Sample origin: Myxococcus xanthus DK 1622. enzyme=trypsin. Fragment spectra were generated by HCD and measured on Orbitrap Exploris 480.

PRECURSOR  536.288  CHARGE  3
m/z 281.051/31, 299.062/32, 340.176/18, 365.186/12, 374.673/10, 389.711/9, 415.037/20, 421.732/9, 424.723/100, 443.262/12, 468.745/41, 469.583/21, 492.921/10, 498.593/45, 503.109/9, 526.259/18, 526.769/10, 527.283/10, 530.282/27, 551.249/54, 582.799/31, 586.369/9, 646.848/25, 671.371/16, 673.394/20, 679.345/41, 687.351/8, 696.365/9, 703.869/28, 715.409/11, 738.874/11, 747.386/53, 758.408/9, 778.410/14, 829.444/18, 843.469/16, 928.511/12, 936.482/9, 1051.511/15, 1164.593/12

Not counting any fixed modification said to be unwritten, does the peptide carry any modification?
Negative.

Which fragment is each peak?
365.186 [y3 +MSK] | 551.249 [y5 +GE] | 679.345 [y6 +K] | 340.176 [y6++] | 778.410 [y7 +V] | 389.711 [y7++] | 936.482 [y9 +SA] | 468.745 [y9++] | 1051.511 [y10 +D] | 526.259 [y10++] | 1164.593 [y11 +I] | 582.799 [y11++] | 646.848 [y12++ +K] | 703.869 [y13++ +N] | 469.583 [y13+++] | 747.386 [y14++ +S] | 498.593 [y14+++] | 443.262 [b4] | 671.371 [b6 +ID] | 758.408 [b7 +S] | 829.444 [b8 +A] | 928.511 [b9 +V] | 738.874 [y14-NH3++] | 530.282 [p-H2O+++]

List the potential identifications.
LSNKIDSAVKGEMSK
Est. probability: 99%
Could also be: none